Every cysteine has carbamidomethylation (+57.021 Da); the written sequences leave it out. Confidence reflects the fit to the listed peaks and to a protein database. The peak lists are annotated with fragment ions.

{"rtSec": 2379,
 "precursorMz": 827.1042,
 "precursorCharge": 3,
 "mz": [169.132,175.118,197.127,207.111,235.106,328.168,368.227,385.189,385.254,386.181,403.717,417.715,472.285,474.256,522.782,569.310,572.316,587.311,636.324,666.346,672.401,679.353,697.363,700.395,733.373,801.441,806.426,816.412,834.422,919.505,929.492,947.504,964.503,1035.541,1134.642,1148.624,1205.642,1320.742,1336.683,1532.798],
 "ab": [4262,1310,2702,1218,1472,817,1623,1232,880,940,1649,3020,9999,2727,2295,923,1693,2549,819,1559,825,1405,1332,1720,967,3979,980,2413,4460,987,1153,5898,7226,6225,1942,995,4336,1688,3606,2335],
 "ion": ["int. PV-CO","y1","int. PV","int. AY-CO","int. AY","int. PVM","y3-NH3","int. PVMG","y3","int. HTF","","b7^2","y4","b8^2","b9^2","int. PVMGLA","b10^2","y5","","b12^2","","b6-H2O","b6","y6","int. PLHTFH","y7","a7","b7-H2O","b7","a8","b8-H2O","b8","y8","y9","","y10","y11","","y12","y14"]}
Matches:
1. TPLHTFHIPVMGLAYTIDSPIR [high]
Formula: C115H179N29O30S | Mass error: -7.5 ppm | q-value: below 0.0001 | Source protein: Uncharacterized protein (Fjoh_0504, A5FMM2) | Position in protein: 4-25 | Precursor neutral mass: 2478.291 Da | Stretches of unproven order: T1-F6, P20-I21

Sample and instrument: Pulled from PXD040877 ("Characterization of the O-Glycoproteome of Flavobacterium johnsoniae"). Organism of origin: Flavobacterium johnsoniae UW101. Sample conditions: strain: UW101; material: soluble fraction; extract: SDS-PAGE gel bands, trypsin digest. Proteolytic enzyme: trypsin. MS/MS acquired on Orbitrap Fusion Lumos.